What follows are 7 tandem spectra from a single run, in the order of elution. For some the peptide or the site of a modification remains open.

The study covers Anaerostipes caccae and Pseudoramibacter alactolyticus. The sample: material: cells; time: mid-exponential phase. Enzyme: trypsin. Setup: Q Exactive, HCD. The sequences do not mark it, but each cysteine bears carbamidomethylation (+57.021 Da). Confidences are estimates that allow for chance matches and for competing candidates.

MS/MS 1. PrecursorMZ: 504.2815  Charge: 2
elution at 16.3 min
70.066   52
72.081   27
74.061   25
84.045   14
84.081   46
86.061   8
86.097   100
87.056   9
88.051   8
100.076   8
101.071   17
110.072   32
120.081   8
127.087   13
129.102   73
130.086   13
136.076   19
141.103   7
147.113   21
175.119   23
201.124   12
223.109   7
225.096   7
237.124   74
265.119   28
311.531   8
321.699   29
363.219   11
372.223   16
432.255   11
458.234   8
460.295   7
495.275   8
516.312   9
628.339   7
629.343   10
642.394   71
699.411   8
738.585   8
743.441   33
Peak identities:
y1 175.119
y3 432.255
y5 642.394
y5²⁺ 321.699
y6 743.441
y6²⁺ 372.223
b2 265.119
y6-H2O²⁺ 363.219
a1 74.061
a2 237.124
prec-H2O²⁺ 495.275
Imm-P 70.066
Imm-E-H2O 84.045
Imm-K-NH3 84.081
Imm-L/I 86.097
Imm-Y 136.076
Proposed peptide: TYTPIKER
Chance of being right: 50%
Other candidates: something unlisted (prob. 50%)

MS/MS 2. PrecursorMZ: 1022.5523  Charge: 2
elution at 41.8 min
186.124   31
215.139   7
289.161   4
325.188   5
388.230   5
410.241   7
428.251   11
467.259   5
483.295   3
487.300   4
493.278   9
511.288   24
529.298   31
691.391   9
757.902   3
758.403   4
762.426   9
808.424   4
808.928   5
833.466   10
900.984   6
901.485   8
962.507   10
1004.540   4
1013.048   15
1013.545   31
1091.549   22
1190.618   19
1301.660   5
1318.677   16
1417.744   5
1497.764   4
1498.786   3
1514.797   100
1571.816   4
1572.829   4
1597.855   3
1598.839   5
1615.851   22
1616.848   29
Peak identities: nothing assigned
Proposed peptide: not identified

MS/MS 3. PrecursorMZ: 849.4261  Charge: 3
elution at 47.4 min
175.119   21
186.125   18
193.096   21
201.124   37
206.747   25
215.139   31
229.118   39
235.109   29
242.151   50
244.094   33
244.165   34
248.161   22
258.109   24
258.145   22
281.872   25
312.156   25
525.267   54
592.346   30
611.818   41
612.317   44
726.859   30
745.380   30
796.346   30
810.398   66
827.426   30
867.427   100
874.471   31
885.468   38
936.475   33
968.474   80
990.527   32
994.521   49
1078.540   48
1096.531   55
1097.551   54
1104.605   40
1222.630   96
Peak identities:
y4 525.267
y7 810.398
y8 867.427
y9 968.474
y11 1096.531
b3 242.151
b10 994.521
b12 1222.630
b12²⁺ 611.818
b15-H2O²⁺ 745.380
int. LD-CO 201.124
int. LD 229.118
int. EGA 258.109
int. VGT 258.145
b12²⁺ 13C 612.317
Proposed peptide: GIAVGTHMLNLDVEGATGGLDTNYK
Chance of being right: 90%
Modified residues: none
Organism: Anaerostipes caccae
Stretches of unproven order: G1-A3, V4-N10, L11-D12, V13-E14, G15-A16, G19-D21, T22-K25

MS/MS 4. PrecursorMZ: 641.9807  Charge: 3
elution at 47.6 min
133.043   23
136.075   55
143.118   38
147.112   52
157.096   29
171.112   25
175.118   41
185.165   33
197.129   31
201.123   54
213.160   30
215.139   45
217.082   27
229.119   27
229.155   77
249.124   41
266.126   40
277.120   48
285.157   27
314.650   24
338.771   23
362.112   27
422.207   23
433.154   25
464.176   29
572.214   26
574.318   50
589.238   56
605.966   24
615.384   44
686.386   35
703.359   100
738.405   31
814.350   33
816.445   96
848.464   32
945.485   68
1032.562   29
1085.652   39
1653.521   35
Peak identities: nothing assigned
Proposed peptide: no reliable match

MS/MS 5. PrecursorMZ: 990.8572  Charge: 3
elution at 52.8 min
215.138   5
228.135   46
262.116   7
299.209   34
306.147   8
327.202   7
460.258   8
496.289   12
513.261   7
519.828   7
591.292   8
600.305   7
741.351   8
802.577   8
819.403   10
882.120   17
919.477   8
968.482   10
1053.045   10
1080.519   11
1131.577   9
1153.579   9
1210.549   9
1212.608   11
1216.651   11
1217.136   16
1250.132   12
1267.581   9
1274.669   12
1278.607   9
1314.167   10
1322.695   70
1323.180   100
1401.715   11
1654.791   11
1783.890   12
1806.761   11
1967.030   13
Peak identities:
y8²⁺ 496.289
y18 1967.030
y23²⁺ 1216.651
y25²⁺ 1322.695
b3 228.135
b4 327.202
y25-NH3²⁺ 1314.167
a4 299.209
Proposed peptide: VAGVPDSGIAHAIGYANESGIPFSRPFIK
Chance of being right: 60%
Other candidates: something unlisted (prob. 40%)

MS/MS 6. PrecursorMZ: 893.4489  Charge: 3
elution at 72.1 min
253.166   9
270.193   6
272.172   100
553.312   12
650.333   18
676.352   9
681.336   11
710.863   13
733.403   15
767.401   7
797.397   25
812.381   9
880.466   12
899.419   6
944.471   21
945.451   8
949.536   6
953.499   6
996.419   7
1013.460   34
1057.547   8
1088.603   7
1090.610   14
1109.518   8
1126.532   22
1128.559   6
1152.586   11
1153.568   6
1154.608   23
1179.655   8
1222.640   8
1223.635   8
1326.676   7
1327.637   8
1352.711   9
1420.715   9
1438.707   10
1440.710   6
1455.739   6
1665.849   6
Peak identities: nothing assigned
Proposed peptide: none found

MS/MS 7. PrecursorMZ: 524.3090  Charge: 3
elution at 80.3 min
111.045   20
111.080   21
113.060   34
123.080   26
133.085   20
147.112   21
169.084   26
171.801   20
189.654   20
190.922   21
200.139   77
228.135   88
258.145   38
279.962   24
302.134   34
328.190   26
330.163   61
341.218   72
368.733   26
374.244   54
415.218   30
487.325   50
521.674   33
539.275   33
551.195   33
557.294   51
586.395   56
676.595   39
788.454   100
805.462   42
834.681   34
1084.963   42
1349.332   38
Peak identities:
y1 147.112
y3 374.244
y4 487.325
y5 586.395
y7 788.454
b2 228.135
b3 341.218
b5 557.294
y2-NH3 258.145
a2 200.139
int. SDV 302.134
int. DVI 328.190
int. LSDV 415.218
Proposed peptide: NLLSEILSDVIVQK
Chance of being right: 99%
Modified residues: none
Organism: Anaerostipes caccae
Stretches of unproven order: N1-L2, S4-E5, S8-D9, V12-Q13